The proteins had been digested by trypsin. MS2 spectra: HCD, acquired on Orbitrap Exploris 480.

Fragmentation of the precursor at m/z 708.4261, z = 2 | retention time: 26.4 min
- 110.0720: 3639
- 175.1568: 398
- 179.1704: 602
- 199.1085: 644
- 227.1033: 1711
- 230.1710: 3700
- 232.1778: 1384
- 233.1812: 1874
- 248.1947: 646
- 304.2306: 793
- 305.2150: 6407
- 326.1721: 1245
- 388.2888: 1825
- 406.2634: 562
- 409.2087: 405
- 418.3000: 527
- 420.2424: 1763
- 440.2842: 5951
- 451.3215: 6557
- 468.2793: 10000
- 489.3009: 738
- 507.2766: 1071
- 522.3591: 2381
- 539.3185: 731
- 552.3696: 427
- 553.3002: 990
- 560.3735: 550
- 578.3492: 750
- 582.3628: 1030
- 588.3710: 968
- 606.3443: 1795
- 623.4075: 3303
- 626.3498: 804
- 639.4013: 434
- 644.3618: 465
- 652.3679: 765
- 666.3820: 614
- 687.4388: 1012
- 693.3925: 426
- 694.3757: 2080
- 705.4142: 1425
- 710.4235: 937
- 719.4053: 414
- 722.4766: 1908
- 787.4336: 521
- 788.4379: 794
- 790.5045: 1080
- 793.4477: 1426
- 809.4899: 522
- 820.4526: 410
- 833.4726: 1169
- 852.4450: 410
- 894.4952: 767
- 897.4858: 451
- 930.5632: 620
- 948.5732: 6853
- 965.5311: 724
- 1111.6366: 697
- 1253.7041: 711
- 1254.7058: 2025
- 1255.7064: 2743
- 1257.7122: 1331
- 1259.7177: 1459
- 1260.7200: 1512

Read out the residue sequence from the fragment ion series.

A precursor at m/z 708.4261 with charge 2+ means a neutral mass of 1414.838 Da.

Starting from water plus a proton (19.018), the y series reads from the C-terminus:
y1 451.3215: +432.3037 = K(+304.21)
y2 522.3591: +71.0376 = A
y3 623.4075: +101.0484 = T
y4 722.4766: +99.0691 = V
y6 948.5732: +226.0966 = possibly E + P
Interval from the last y ion to the full peptide (MH+): 467.27 = Y with the terminal +304.21

b series (read from the N-terminus; start 1.007, a proton):
b1 468.2793: +467.2720 = Y with the terminal +304.21
b3 694.3757: +226.0964 = possibly E + P
b4 793.4477: +99.0720 = V
b5 894.4952: +101.0475 = T
b6 965.5311: +71.0359 = A
The whole peptide (MH+ - H2O) lies 432.30 above the last b ion, matching K(+304.21)

These steps get as far as (tmtpro)-Y[226.0964 Da]VTAK(tmtpro), leaving the gaps open.

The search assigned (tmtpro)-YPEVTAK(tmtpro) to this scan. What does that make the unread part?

PE accounts for the 226.0964 gap (calc. 226.095).
Whole peptide: calculated 1414.832 Da, measured 1414.838.

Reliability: near certain
Annotated peaks:
ion	m/z
y1	451.3215
y2	522.3591
y3	623.4075
y4	722.4766
y6	948.5732
b1	468.2793
b3	694.3757
b4	793.4477
b5	894.4952
b6	965.5311
y6-18	930.5632
a1	440.2842
a3	666.3820
int PE-28	199.1085
int PE	227.1033
int PEV	326.1721
tag ion	305.2150